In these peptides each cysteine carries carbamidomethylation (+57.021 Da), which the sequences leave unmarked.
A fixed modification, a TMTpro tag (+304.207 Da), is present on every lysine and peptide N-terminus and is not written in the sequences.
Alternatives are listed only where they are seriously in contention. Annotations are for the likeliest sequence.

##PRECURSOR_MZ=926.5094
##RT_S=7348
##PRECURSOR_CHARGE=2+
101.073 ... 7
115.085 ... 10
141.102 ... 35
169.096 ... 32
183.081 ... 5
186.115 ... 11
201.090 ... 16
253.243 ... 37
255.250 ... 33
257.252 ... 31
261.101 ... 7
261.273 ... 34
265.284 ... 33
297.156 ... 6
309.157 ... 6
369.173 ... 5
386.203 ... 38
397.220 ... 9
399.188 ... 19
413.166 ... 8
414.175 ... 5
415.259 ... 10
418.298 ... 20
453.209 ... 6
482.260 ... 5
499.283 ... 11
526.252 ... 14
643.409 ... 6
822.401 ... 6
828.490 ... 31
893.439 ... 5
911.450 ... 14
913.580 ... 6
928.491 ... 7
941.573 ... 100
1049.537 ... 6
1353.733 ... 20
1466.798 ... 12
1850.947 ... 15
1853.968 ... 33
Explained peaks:
386.203 y4
499.283 y5 +L
911.450 y9
418.298 b1 +L
643.409 b3 +PQ
828.490 b5 +GQ
941.573 b6 +L
1353.733 b10
369.173 y4-NH3
482.260 y5-NH3
893.439 y9-H2O
913.580 a6
297.156 int PAQ
413.166 int PEGE
526.252 int PEGEL
Candidate peptides:
* LPQGQLPEGELPAQA | 90%
Modified residues: only the fixed ones; Elemental formula: C76[13C]7H135N19[15N]2O26; Precursor mass error: -1.1 ppm; Explained intensity: 40%; Protein match: Protein AHNAK2 isoform X2 (Ahnak2, A0A9J7FZR3); Taxon: Cricetulus griseus; Precursor neutral mass: 1851.004 Da; Termini: one end was not made by the enzyme; Order taken from the database: P2-Q3, G4-Q5, P7-E10, P12-A15

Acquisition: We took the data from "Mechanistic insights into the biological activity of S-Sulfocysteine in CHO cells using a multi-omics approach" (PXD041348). Derived from Cricetulus griseus. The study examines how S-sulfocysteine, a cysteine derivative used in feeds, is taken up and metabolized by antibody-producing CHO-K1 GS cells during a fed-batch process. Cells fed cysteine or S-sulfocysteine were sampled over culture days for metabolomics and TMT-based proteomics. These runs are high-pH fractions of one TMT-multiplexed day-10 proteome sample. Sample details: run type: fraction series; strain: CHO-K1 GS; material: cells; extract: tryptic peptides, high pH reversed-phase fraction; fraction: fraction 2. Proteins were proteolysed with trypsin. Acquisition instrument: timsTOF Pro.